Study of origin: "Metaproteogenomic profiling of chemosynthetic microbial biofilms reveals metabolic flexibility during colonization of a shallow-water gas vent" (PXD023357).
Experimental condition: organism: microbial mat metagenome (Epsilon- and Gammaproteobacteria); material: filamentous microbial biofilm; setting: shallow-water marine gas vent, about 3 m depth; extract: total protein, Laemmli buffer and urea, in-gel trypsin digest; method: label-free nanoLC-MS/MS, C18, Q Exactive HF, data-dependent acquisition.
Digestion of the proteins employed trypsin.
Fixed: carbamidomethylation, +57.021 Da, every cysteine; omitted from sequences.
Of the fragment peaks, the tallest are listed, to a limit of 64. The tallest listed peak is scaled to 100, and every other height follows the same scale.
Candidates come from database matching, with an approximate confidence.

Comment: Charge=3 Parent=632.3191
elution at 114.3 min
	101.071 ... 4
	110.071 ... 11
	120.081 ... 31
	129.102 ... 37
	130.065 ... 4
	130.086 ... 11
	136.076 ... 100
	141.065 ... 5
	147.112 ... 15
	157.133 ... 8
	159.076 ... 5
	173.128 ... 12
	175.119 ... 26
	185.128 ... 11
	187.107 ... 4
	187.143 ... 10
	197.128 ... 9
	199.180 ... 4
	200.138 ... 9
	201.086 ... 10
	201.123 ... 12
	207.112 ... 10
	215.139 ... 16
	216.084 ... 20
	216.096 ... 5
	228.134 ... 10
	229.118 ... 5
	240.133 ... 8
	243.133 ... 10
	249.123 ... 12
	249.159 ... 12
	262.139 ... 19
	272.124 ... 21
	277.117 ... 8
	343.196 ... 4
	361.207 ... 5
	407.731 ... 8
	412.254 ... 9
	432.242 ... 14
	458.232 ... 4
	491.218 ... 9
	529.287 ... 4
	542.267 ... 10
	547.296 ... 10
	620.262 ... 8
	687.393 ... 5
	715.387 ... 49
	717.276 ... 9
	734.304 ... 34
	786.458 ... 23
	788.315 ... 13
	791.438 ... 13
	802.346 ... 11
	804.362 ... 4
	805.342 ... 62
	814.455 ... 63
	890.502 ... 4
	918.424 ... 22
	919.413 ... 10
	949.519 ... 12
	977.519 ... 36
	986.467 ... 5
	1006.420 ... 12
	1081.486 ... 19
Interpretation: RGVFSPAVYLANENSDR, 0.99
Mods: none
Elemental formula: C82H127N25O27
Calculated monoisotopic mass: 1893.9333 Da
Share of listed intensity explained: 57%
Bonds covered: 9 of 16
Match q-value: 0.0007
Interpreted peaks: 120.081 (imm(F)) | 136.076 (imm(Y)) | 157.133 (internal-LA-CO) | 175.119 (y1) | 185.128 (internal-LA) | 407.731 (b8²⁺) | 491.218 (y4) | 529.287 (b5-H2O) | 547.296 (b5) | 620.262 (y5) | 687.393 (a7) | 715.387 (b7) | 717.276 (y6-NH3) | 734.304 (y6) | 786.458 (a8) | 788.315 (y7-NH3) | 805.342 (y7) | 814.455 (b8) | 918.424 (y8) | 949.519 (a9) | 977.519 (b9) | 1081.486 (y9)